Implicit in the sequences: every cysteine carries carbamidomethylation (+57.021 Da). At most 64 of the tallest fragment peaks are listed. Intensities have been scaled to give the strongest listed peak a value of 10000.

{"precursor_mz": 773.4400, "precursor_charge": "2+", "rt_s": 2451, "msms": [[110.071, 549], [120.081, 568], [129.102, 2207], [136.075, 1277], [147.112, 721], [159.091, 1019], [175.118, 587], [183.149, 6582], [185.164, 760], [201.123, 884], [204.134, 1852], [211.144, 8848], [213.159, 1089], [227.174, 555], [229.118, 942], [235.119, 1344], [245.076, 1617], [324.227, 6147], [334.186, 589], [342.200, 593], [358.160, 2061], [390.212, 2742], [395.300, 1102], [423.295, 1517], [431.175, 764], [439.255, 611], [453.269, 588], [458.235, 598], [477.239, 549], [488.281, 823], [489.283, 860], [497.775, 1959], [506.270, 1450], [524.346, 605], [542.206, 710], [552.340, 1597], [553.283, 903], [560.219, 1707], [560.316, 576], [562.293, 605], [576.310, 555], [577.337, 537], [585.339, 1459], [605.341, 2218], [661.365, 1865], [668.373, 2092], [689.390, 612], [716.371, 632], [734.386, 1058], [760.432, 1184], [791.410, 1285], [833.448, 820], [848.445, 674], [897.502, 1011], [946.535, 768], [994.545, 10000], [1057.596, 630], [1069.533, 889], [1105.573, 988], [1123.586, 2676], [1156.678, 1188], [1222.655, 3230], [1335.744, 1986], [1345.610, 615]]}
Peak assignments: 147.112 is y1; 204.134 is y2; 390.212 is y3; 489.283 is y4; 560.316 is y5; 661.365 is y6; 760.432 is y7; 994.545 is y9; 497.775 is y9 2+; 1123.586 is y10; 562.293 is y10 2+; 1222.655 is y11; 1335.744 is y12; 668.373 is y12 2+; 211.144 is b2; 324.227 is b3; 423.295 is b4; 552.340 is b5; 1057.596 is b10; 1156.678 is b11; 129.102 is y1-H2O; 1105.573 is y10-H2O; 183.149 is a2; 395.300 is a4; 524.346 is a5; 185.164 is IV-CO internal; 201.123 is VT internal; 213.159 is IV internal; 227.174 is II internal; 229.118 is VE internal; 235.119 is PH internal; 334.186 is PHV internal; 342.200 is IVE internal; 439.255 is IVEP internal; 458.235 is TAVW internal; 506.270 is PHVTA internal; 605.341 is PHVTAV internal; 110.071 is Imm-H; 159.091 is Imm-W
Assignment: PIIVEPHVTAVWGK
Probability: 0.99
Mods: none | Molecular formula: C74H116N18O18 | Calculated monoisotopic mass: 1544.8715 Da | Share of listed intensity explained: 77% | Cleavages seen: 11 of 13 | From protein: Nectin-3 (NECTIN3, Q9NQS3) | Protein positions: 59-72 | Stretches of unproven order: P1-I2, P6-H7

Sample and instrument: Sample: Homo sapiens. Fragmentation type: HCD.